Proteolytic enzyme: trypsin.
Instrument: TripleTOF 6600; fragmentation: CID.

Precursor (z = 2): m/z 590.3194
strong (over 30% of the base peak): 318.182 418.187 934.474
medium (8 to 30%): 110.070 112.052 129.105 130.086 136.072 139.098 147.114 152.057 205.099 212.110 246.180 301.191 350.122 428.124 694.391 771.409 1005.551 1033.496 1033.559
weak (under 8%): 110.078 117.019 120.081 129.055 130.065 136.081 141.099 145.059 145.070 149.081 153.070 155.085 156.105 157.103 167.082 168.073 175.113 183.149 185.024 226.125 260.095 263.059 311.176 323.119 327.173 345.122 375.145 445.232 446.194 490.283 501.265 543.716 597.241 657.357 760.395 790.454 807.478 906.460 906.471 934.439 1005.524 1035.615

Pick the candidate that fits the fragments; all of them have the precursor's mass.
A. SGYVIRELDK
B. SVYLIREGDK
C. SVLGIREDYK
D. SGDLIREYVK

D
How many b and y ions does each candidate match? 2 for A, 1 for B, 1 for C and 7 for D.

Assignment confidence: 90%
Fragment ions:
b8+: 934.474
b9+: 1033.559
y1+: 147.114
y5+: 694.391
y1-H2O+: 129.105
y1-NH3+: 130.086
y2+: 246.180
b7+: 771.409
y6+: 807.478
b3+: 260.095
y6-NH3+: 790.454
a8+: 906.471
b2+: 145.059